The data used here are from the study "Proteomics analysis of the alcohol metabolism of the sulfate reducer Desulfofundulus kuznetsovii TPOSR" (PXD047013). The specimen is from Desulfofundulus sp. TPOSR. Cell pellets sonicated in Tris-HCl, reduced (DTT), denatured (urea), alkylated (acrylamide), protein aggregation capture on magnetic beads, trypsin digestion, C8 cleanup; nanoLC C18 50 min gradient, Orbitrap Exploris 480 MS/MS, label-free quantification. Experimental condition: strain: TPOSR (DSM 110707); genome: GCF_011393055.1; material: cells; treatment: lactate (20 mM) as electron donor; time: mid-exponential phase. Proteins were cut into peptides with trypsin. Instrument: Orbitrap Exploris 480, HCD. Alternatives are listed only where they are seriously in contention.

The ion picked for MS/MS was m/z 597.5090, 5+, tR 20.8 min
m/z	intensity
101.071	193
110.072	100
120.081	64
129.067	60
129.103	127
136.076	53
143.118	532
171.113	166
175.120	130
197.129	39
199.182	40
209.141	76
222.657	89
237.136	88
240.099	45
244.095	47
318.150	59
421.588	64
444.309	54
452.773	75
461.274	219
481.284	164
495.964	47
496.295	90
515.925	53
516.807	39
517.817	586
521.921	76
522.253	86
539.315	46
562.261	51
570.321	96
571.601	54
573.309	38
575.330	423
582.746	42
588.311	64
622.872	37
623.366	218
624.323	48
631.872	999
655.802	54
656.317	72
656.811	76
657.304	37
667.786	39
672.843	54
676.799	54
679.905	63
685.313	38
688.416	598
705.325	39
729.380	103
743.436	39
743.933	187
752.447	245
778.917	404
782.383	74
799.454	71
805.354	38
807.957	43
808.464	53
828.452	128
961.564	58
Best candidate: GLM(+15.99)TTVH(+15.99)SYTNDQQILDLPHKDLRR 65%; or other 35%
Precursor neutral mass: 2982.509 Da
Assigned peaks:
Imm-Q	101.071
Imm-H	110.072
Imm-Y	136.076
a2+	143.118
b2+	171.113
y1+	175.120
y3++	222.657
DQ internal	244.095
b3+	318.150
y10+++	421.588
y3+	444.309
y7++	461.274
y8++	517.817
b10++	562.261
y9++	575.330
y10-H2O++	622.872
y10-NH3++	623.366
y10++	631.872
b12-H2O++	667.786
b12++	676.799
y11-NH3++	679.905
y11++	688.416
y12-H2O++	743.436
y12-NH3++	743.933
y12++	752.447
y13-NH3++	807.957
y13-NH3++ M+1	808.464